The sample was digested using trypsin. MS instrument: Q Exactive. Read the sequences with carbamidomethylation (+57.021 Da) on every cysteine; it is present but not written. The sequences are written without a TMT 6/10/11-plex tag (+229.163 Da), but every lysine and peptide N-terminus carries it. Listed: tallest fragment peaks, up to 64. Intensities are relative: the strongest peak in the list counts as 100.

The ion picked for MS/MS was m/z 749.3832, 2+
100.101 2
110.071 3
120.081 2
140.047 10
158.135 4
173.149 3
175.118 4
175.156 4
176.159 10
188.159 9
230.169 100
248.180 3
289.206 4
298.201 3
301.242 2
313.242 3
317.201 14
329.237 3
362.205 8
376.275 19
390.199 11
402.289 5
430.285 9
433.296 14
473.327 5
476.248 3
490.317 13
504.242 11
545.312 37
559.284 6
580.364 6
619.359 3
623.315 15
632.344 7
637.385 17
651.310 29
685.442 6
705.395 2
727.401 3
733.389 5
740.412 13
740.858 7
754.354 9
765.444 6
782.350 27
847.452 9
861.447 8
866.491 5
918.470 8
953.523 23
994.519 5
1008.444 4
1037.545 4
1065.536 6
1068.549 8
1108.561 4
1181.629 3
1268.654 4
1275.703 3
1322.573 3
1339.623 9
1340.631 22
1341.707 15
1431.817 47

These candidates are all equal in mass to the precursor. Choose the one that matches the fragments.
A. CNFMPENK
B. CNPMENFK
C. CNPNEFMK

A - CNFMPENK. Matches (b and y ions) = 11 for A, 6 for B and 5 for C.

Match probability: 99%
Assigned peaks:
mz,ion
120.081,immonium F
230.169,whole tag
362.205,a1
376.275,y1
390.199,b1
476.248,a2
490.317,y2
504.242,b2
619.359,y3
623.315,a3
651.310,b3
754.354,a4
782.350,b4
847.452,y5
994.519,y6
1008.444,b6
1108.561,y7